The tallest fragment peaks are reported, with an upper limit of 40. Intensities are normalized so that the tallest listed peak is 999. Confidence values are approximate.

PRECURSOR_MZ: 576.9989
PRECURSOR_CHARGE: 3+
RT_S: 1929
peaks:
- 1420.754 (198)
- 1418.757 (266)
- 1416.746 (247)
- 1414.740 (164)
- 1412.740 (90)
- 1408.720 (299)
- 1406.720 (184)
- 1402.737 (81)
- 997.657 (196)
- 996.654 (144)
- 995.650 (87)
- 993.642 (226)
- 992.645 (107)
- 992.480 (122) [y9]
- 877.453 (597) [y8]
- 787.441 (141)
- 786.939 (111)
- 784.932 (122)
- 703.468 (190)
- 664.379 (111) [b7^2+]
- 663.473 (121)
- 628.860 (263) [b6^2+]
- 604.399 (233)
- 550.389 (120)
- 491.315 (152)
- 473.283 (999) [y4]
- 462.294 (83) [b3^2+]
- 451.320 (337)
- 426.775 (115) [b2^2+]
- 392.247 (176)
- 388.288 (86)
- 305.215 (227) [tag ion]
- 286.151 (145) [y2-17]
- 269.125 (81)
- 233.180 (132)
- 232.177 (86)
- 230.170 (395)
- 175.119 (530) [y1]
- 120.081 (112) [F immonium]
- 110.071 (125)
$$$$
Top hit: (tmtpro)-K(tmtpro)DAFADAVQR
Probability: 99%
Modified residues: a TMTpro tag on the N-terminus and a TMTpro tag on K1
Elemental formula: C64[13C]14H127N17[15N]4O22
Calculated monoisotopic mass: 1727.9816 Da
Precursor mass error: -3.9 ppm
Bond coverage: 6 of 9
From protein: Far upstream element-binding protein 2 (KHSRP, Q92945)
Protein positions: 71-80
Measured neutral mass: 1727.975 Da
Residues the ladder does not order: F4-D6, V8-Q9

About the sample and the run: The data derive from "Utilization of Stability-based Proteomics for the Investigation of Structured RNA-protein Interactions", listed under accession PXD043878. The sample was taken from Homo sapiens. Conditions of this sample: strain: LNCaP; material: nuclear lysate. The protein sample was treated with trypsin for digestion. Precursors were fragmented using HCD; instrument: Orbitrap Exploris 480.